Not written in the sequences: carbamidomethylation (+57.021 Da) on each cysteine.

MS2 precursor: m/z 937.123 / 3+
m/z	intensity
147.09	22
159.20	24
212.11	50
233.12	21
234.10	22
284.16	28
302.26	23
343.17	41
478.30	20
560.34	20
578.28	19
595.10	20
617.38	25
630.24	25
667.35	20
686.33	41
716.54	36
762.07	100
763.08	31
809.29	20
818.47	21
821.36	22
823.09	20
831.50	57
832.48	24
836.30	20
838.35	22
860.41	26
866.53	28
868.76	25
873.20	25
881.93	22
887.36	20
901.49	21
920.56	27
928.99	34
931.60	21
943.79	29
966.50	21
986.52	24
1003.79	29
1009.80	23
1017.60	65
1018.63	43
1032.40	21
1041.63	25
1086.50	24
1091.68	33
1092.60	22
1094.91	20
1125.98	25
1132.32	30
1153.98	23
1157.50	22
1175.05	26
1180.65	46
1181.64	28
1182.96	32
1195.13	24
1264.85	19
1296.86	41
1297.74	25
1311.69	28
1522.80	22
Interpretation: SITLSCSVAGDPVPNMYWDVGNLVSK (0.90)
Mods: only the fixed ones | Calculated monoisotopic mass: 2808.3463 Da | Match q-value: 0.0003 | Source protein: BDNF/NT-3 growth factors receptor (NTRK2, Q16620) | Location: 213-238 | Organism: Homo sapiens | Precursor neutral mass: 2808.347 Da
Peaks accounted for: 147.09 is y_1; 159.20 is W immonium; 234.10 is y_2; 284.16 is b_3-H2O; 302.26 is b_3; 560.34 is y_5; 617.38 is y_6; 716.54 is y_7; 762.07 is y_13^2+; 831.50 is y_8; 832.48 is y_8 13C; 860.41 is y_15^2+; 901.49 is b_9-H2O; 1017.60 is y_9; 1018.63 is y_9 13C; 1091.68 is b_11; 1092.60 is b_11 13C; 1125.98 is b_21^2+; 1180.65 is y_10; 1181.64 is y_10 13C; 1182.96 is b_22^2+; 1311.69 is y_11; 1522.80 is y_13

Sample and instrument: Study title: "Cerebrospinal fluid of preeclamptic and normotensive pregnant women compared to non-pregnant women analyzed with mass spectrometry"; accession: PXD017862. Sample species: Homo sapiens. The sample: material: cerebrospinal fluid; clinical group: preeclampsia. Proteolytic enzyme: trypsin. Instrument | Orbitrap Fusion Lumos. MS2 resolution: low (0.5 m/z tolerance).